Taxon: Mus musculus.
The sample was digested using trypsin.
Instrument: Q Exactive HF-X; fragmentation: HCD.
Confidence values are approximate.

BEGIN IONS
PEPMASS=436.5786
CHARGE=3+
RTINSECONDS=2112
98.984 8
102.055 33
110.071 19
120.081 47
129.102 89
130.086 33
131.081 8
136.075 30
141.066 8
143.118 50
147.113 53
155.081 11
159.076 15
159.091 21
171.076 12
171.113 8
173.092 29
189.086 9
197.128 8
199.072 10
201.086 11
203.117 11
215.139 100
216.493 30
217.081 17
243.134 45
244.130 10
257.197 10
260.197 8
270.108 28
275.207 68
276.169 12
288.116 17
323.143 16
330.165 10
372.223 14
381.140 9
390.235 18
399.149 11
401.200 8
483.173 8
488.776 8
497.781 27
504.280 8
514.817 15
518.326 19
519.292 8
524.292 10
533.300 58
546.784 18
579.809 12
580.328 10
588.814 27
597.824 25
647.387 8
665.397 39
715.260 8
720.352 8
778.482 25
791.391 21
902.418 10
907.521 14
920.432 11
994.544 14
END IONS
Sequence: LEASELFKDKK
ID confidence: 99%
Calculated monoisotopic mass: 1306.7133 Da | Error: +0.5 ppm | Intensity explained: 72% | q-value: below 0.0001 | Protein match: Unconventional myosin-Ib (Myo1b, P46735) | Position in protein: 913-923 | Taxon: Mus musculus
Labelled peaks:
102.055,imm E
120.081,imm F
129.102,y1-H2O
130.086,y1-NH3
131.081,internal-AS-CO
141.066,internal-AS-H2O
147.113,y1
159.076,internal-AS
173.092,internal-EA-CO
189.086,internal-SE-CO
199.072,internal-SE-H2O
201.086,internal-EA
215.139,a2
217.081,internal-SE
243.134,b2
244.130,internal-KD
257.197,y2-H2O
270.108,internal-EAS-H2O
275.207,y2
276.169,internal-FK
288.116,internal-EAS
330.165,internal-SEL
372.223,y3-H2O
390.235,y3
401.200,b4
488.776,y8-H2O++
497.781,y8++
504.280,internal-LFKD
518.326,y4
519.292,internal-FKDK
524.292,y9-H2O++
533.300,y9++
588.814,y10-H2O++
597.824,y10++
647.387,y5-H2O
665.397,y5
778.482,y6
907.521,y7